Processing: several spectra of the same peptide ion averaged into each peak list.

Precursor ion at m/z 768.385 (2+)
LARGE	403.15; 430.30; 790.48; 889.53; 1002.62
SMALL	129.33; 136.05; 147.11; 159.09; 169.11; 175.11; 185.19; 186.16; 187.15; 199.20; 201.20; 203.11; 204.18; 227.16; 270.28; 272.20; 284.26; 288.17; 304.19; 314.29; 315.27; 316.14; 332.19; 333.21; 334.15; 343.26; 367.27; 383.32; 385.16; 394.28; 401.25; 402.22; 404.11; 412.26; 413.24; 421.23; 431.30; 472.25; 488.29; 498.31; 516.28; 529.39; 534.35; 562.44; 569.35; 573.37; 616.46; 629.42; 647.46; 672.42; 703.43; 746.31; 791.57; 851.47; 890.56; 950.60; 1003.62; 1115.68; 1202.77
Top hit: DSMSILVSSSVPEGK (confidence 99%)
Chemical formula: C64H110N16O25S | Monoisotopic mass: 1534.7549 Da | Share of listed intensity explained: 70% | Bonds covered: 13 of 14 | Order not fixed by the main ion series: D1-S2
Peaks accounted for:
147.11: y1
175.11: a2
185.19: b2-18
187.15: y2-17
203.11: b2
204.18: y2
315.27: y3-18
316.14: b3-18
333.21: y3
334.15: b3
403.15: b4-18
404.11: b4-18+i
412.26: y4-18
421.23: b4
430.30: y4
431.30: y4+i
516.28: b5-18
529.39: y5
534.35: b5
616.46: y6
629.42: b6-18
647.46: b6
703.43: y7
746.31: b7
790.48: y8
791.57: y8+i
889.53: y9
890.56: y9+i
1002.62: y10
1003.62: y10+i
1115.68: y11
1202.77: y12

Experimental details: Material from Zea mays was analysed. The data were collected using HCD fragmentation. Fragments were measured at unit resolution, so match them within 0.5 m/z.